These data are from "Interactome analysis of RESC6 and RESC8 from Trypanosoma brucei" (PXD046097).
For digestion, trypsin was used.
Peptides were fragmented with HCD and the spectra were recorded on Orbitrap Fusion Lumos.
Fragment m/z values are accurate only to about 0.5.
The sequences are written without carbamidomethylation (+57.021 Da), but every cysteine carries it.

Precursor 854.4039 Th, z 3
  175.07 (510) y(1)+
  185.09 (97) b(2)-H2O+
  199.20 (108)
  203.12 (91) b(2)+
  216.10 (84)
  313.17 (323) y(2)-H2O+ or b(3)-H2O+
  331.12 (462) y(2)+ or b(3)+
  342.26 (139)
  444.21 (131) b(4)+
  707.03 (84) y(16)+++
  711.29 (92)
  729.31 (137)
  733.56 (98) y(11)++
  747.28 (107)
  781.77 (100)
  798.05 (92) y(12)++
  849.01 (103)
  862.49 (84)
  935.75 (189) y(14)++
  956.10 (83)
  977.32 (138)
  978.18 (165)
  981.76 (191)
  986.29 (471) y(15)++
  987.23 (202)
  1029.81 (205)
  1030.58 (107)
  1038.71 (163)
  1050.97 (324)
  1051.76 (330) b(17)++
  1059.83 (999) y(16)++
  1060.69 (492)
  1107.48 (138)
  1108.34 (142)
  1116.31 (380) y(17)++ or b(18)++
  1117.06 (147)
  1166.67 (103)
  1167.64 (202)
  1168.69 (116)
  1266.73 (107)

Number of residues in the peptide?
Number of residues: 20.

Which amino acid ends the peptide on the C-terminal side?
Arginine, written R.

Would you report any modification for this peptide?
Nope.

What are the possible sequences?
DSQIFTFQEYVEREEEAERR
Est. probability: 0.99